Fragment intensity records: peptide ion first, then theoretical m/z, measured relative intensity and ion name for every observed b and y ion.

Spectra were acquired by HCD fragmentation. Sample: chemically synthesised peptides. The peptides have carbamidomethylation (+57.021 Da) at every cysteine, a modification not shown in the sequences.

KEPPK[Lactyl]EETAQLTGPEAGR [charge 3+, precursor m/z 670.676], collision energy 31
175.119 365 y1
232.140 102 y2
258.145 201 b2
265.140 249 y5++
293.651 62 y6++
303.178 521 y3
344.175 78 y7++
355.198 56 b3
400.717 16 y8++
432.220 109 y4
452.250 38 b4
500.265 37 y10++
506.253 80 b8++
529.273 499 y5
541.772 32 b9++
550.788 133 y11++
586.294 849 y6
652.366 10 b5
662.343 177 b11++
687.342 999 y7
741.378 36 b13++
800.426 395 y8
854.425 36 b15++
889.944 28 b16++
928.485 129 y9
1011.499 11 b8
1082.536 64 b9
1100.569 44 y11
1210.595 50 b10
1229.612 37 y12
1358.655 27 y13

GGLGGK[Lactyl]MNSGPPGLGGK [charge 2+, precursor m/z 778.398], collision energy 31
115.050 7 b2
147.113 302 y1
204.134 217 y2
228.134 176 b3
261.156 999 y3
285.156 178 b4
342.177 214 b5
374.240 109 y4
394.192 70 b8++
431.261 248 y5
507.755 21 y11++
528.314 275 y6
542.293 217 b6
563.271 55 b12++
625.367 882 y7
636.324 78 y13++
648.324 88 b14++
664.835 153 y14++
673.334 119 b7
682.388 500 y8
705.346 40 b16++
769.420 521 y9
787.377 4 b8
883.463 543 y10
931.430 12 b10
1014.504 762 y11
1028.483 26 b11
1182.557 9 b13
1214.620 32 y12
1271.641 64 y13
1295.641 19 b14
1328.663 116 y14
1352.663 14 b15
1409.684 5 b16
1441.747 28 y15

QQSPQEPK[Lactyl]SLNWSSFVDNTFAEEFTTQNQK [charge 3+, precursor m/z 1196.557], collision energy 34
147.113 505 y1
257.124 505 b2
275.171 285 y2
344.156 607 b3
389.214 999 y3
441.209 433 b4
517.273 530 y4
569.268 217 b5
618.321 605 y5
698.310 846 b6
719.368 834 y6
866.437 633 y7
958.463 226 b16++
995.479 820 y8
1082.511 216 b9
1124.522 651 y9
1195.559 889 y10
1342.627 566 y11
1557.718 203 y13
1672.745 386 y14

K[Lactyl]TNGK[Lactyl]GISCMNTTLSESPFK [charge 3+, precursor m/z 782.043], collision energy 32
147.113 583 y1
237.121 132 b4++
294.181 256 y2
302.171 498 b2
391.234 887 y3
473.235 54 b4
478.266 665 y4
505.264 114 y9++
545.763 28 b9++
562.285 101 y10++
607.309 325 y5
673.352 64 b5
694.341 999 y6
707.821 15 y12++
718.829 50 b12++
807.425 555 y7
807.879 30 y14++
825.895 158 b14++
908.472 567 y8
930.489 50 b8
1009.520 418 y9
1021.980 131 y18++
1123.563 194 y10
1221.560 29 b10
1501.666 70 y13

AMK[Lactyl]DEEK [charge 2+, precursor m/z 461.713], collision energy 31
147.113 277 y1
203.085 157 b2
276.155 147 y2
360.674 57 y5++
403.201 70 b3
405.198 91 y3
426.194 272 y6++
518.228 18 b4
520.225 256 y4
647.271 3 b5
720.341 999 y5
776.313 2 b6
851.382 178 y6

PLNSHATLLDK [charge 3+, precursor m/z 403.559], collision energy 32
147.113 999 y1
211.144 597 b2
262.140 618 y2
275.143 594 b5++
310.661 161 b6++
325.187 134 b3
330.700 50 y6++
361.185 310 b7++
375.224 290 y3
399.229 415 y7++
417.727 72 b8++
442.745 208 y8++
488.308 222 y4
499.767 290 y9++
531.783 130 b10++
549.278 116 b5
556.309 641 y10++
589.356 327 y5
620.315 54 b6
660.393 483 y6
721.363 82 b7
797.452 73 y7
884.484 93 y8
998.527 81 y9

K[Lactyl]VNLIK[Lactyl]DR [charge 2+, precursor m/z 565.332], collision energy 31
175.119 497 y1
290.146 110 y2
300.192 275 b2
414.235 156 b3
465.274 16 y7++
490.262 200 y3
527.319 123 b4
603.346 258 y4
640.403 19 b5
716.430 227 y5
830.473 999 y6
929.541 256 y7

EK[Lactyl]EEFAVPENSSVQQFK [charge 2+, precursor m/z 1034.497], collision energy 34
147.113 25 y1
294.181 59 y2
330.166 255 b2
422.240 47 y3
459.209 176 b3
550.298 153 y4
588.251 54 b4
649.367 69 y5
735.320 39 b5
736.399 64 y6
806.357 72 b6
823.431 57 y7
905.425 12 b7
937.474 87 y8
1066.516 20 y9
1163.569 999 y10
1262.638 133 y11
1333.675 82 y12
1480.743 37 y13
1609.786 15 y14

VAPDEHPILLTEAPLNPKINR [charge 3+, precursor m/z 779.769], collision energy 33
171.113 452 b2
175.119 244 y1
268.166 29 b3
289.162 104 y2
383.193 22 b4
486.761 53 b9++
543.303 47 b10++
593.827 43 b11++
658.348 53 b12++
742.393 999 b14++
859.431 255 b8
972.515 559 b9
1085.599 565 b10
1186.647 142 b11
1315.689 296 b12
1386.726 590 b13
1710.906 21 b16

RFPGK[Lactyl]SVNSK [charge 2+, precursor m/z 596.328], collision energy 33
147.113 999 y1
234.145 602 y2
304.177 173 b2
329.687 76 b5++
348.188 328 y3
373.203 91 b6++
447.256 111 y4
458.251 169 b4
534.288 93 y5
658.367 192 b5
745.399 321 b6
844.468 391 b7
888.479 92 y8
958.510 541 b8
1035.547 74 y9
1045.542 236 b9

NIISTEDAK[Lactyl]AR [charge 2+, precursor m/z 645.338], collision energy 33
175.119 182 y1
228.134 567 b2
246.156 29 y2
341.218 117 b3
428.250 31 b4
446.272 23 y3
517.309 220 y4
632.336 152 y5
761.379 134 y6
862.427 243 y7
949.458 999 y8
1044.521 46 b9
1062.543 821 y9